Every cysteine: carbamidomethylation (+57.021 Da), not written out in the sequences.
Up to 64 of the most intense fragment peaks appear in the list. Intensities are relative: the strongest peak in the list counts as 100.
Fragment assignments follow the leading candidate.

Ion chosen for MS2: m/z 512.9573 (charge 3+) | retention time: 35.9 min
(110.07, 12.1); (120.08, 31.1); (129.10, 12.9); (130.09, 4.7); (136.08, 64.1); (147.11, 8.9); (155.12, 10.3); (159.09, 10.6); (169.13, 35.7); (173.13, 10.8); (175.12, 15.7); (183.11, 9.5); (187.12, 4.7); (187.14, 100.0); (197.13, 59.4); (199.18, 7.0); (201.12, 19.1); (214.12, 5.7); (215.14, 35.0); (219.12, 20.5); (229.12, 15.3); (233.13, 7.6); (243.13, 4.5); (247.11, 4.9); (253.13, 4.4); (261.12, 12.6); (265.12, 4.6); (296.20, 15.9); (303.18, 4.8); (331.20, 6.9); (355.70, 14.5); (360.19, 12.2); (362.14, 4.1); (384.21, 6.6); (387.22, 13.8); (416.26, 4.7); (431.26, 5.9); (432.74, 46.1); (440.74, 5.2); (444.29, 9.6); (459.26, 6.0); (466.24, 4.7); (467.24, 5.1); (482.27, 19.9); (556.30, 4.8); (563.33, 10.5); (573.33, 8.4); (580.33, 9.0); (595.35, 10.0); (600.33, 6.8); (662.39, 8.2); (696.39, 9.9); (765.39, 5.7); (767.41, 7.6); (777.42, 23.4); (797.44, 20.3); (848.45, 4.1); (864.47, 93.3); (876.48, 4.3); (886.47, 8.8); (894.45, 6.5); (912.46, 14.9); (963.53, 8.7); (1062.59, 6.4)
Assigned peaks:
m/z 187.14: a2
m/z 864.47: y8
m/z 136.08: Imm-Y
m/z 197.13: b2-H2O
m/z 432.74: y8^2
m/z 215.14: b2
m/z 482.27: y9^2
m/z 296.20: internal PVV
m/z 175.12: y1
m/z 355.70: y6^2
m/z 387.22: y11^3
m/z 261.12: internal YP
m/z 360.19: b3-H2O
m/z 110.07: Imm-H
m/z 444.29: y4
m/z 580.33: y11^2
m/z 963.53: y9
m/z 573.33: y5
m/z 767.41: y7
m/z 233.13: internal YP-CO
m/z 331.20: y3
m/z 384.21: y7^2
m/z 1062.59: y10
m/z 459.26: internal YPVV
m/z 556.30: b5-H2O
m/z 243.13: internal EI
Best match: TIYPVVPGHEIVGR
Match confidence: 0.99
Mass error: +2.6 ppm
Matched intensity: 61%
Termini: one end was not made by the enzyme
Order not shown by the fragments: T1-I2, V12-G13

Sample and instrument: Digested with trypsin. The instrument in this experiment was Q Exactive; ions were fragmented by HCD.